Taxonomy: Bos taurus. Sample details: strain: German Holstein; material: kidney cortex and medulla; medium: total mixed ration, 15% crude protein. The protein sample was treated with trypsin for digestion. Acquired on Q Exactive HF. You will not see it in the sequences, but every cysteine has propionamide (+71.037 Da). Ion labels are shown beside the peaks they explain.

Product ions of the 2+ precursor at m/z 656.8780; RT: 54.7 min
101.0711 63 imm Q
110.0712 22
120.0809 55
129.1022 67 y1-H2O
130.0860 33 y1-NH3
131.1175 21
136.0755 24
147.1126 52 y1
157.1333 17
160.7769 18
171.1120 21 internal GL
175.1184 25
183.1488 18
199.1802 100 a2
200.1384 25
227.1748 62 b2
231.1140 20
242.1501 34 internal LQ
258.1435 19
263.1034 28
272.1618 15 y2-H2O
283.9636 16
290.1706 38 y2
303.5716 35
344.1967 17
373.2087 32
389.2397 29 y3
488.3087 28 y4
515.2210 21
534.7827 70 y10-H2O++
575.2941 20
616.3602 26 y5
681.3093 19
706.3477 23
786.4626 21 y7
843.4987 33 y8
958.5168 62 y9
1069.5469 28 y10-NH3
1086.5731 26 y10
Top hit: ILQDGGLQVVE(+14.02)K
Match probability: 0.90
Mass error: +1.2 ppm | Intensity explained: 63% | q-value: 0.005 | Source protein: D-3-phosphoglycerate dehydrogenase (PHGDH, Q5EAD2) | Position in protein: 22-33 | Taxon: Bos taurus